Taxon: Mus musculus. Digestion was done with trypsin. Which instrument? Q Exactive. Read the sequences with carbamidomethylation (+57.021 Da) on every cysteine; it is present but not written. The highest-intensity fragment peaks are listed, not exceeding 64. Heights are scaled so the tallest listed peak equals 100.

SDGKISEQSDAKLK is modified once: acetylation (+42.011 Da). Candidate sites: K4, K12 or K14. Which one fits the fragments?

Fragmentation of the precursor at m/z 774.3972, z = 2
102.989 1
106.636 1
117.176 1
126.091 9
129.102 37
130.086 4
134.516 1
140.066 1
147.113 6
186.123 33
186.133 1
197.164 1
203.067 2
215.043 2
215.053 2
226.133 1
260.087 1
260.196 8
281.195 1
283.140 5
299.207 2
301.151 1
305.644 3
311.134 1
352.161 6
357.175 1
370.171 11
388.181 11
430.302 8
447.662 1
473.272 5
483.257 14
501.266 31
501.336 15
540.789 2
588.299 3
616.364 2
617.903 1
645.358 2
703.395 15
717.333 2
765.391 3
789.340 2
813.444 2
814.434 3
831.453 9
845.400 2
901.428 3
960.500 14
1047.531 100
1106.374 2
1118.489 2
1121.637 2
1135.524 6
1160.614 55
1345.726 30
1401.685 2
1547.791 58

The modification resides on K12; written in full, SDGKISEQSDAK(+42.01)LK. When tested against y1 at 147.113, y2 at 260.196 and b13 at 1401.685, the placement at K12 holds and the placement at K14 does not. K12 accounts for b5 at 501.266, y9 at 1047.531 and y10 at 1160.614, which K4 cannot do.

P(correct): 99%
What each peak is:
126.091 → immonium K(ac)-17
129.102 → y1-18
130.086 → y1-17
147.113 → y1
186.123 → internal-GK
203.067 → b2
260.087 → b3
260.196 → y2
299.207 → internal-GKI
301.151 → internal-DGK
357.175 → internal-DAK(+42.01)
370.171 → b4-18
388.181 → b4
430.302 → y3
473.272 → a5
483.257 → b5-18
501.266 → b5
501.336 → y4
588.299 → b6
616.364 → y5
703.395 → y6
717.333 → b7
765.391 → parent-18^2
813.444 → y7-18
814.434 → y7-17
831.453 → y7
845.400 → b8
960.500 → y8
1047.531 → y9
1118.489 → b11
1160.614 → y10
1345.726 → y12
1401.685 → b13
1547.791 → parent